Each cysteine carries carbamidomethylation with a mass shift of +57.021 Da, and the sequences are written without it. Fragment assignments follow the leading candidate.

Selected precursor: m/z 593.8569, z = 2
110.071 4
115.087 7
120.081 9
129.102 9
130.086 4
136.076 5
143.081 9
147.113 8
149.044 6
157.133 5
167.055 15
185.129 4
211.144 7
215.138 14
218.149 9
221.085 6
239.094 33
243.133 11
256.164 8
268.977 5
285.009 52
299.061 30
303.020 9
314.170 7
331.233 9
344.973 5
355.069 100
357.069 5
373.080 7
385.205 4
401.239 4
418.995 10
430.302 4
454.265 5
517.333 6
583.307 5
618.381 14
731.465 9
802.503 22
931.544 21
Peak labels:
y1 +K: 147.113
y2 +A: 218.149
y3 +L: 331.233
y4 +V: 430.302
y5 +S: 517.333
y6 +T: 618.381
y7 +L: 731.465
y8 +A: 802.503
y9 +E: 931.544
b2 +AA: 143.081
b3 +I: 256.164
b4 +E: 385.205
y1-H2O: 129.102
y1-NH3: 130.086
a2: 115.087
int. AIE: 314.170
int. LTSV: 401.239
Proposed peptides:
* AAIEALTSVLAK | 99%
Calculated monoisotopic mass: 1185.6969 Da | Precursor mass error: +2.0 ppm | Intensity explained: 30% | Backbone bonds with an ion: 10 of 11 | Precursor neutral mass: 1185.699 Da | Order not fixed by the main ion series: none

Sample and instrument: Protein digestion was performed with trypsin. Spectra were recorded on Q Exactive using HCD fragmentation.